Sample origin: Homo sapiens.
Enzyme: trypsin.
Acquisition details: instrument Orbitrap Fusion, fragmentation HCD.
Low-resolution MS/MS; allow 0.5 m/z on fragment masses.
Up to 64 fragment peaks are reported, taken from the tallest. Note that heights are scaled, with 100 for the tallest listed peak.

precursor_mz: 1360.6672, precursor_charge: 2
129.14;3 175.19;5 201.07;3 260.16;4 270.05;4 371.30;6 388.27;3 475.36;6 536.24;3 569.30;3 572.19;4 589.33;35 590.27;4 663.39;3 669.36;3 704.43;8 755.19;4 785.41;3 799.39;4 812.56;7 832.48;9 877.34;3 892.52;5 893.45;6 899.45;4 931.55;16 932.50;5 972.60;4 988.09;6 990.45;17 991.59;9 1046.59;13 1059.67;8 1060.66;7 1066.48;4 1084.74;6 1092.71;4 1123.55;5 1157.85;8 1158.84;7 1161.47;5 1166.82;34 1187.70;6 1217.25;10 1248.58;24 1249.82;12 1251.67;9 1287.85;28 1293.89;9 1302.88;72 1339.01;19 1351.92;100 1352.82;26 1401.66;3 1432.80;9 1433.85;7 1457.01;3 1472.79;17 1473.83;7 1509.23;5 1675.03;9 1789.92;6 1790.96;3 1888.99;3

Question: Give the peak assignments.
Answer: 129.14: y(1)-H2O; 201.07: b(2); 388.27: y(3); 475.36: y(4); 569.30: b(6)-H2O; 589.33: y(5); 590.27: y(5) isotope; 704.43: y(6); 799.39: b(8)-H2O; 832.48: y(7); 931.55: y(8); 932.50: y(8) isotope; 1046.59: y(9); 1123.55: b(21)++; 1157.85: y(21)-H2O++; 1161.47: y(10); 1166.82: y(21)++; 1187.70: b(11); 1217.25: y(22)++; 1248.58: y(11); 1251.67: y(23)-H2O++; 1287.85: b(24)++; 1351.92: p-H2O++; 1472.79: b(14); 1473.83: b(14) isotope; 1675.03: b(16); 1789.92: b(17); 1790.96: b(17) isotope; 1888.99: b(18)

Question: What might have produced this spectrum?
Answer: ISSTPTTETIRGIDSDDVQDNSQLK
Certainty: very strong, 99%

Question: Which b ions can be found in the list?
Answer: b2, b11, b14, b16, b17, b18, b21 and b24.

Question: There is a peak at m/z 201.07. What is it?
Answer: m/z 201.07: b(2), the first 2 residues (IS), charge 1+.